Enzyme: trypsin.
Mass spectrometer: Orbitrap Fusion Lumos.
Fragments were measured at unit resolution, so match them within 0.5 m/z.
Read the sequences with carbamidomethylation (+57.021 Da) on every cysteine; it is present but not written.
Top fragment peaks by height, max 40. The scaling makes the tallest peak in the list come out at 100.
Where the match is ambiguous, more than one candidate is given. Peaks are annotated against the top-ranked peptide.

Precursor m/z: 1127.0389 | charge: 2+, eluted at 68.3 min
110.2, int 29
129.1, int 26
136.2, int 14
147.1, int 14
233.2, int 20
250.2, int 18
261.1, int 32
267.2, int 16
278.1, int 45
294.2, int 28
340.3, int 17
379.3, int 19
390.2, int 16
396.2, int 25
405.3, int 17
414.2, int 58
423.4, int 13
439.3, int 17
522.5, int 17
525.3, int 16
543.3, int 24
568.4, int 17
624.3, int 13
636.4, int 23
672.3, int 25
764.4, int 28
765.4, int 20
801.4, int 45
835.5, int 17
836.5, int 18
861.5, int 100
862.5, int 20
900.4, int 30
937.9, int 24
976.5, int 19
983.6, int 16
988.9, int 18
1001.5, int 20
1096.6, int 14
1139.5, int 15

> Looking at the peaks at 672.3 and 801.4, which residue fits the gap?
Gap: 129.1 | Match: glutamate (E) | Residue mass: 129.0

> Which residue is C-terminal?
K, lysine.

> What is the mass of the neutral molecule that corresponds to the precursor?
Subtract 1.00728 from the m/z and multiply the result by 2: 2252.063 Da.

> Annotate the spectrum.
147.1 y1 +K, 294.2 y2 +F, 423.4 y3 +E, 522.5 y4 +V, 636.4 y5 +N, 764.4 y6 +Q, 861.5 y7 +P, 976.5 y8 +D, 1139.5 y9 +Y, 414.2 b3 +LYH, 543.3 b4 +E, 672.3 b5 +E, 801.4 b6 +E, 900.4 b7 +V, 1001.5 b8 +T, 129.1 y1-18, 405.3 y3-18, 396.2 b3-18, 525.3 b4-18, 983.6 b8-18, 1096.6 b9-18, 110.2 H immonium, 136.2 Y immonium, 862.5 y7+i

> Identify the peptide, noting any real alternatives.
LYHEEEVTLYDPQNVEFK - firm

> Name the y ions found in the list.
y1, y2, y3, y4, y5, y6, y7, y8 and y9.

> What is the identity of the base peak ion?
m/z 861.5 is labelled y7, which refers to the last 7 residues (PQNVEFK), charge 1+.

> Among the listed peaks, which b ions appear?
b3, b4, b5, b6, b7 and b8.

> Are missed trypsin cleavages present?
No.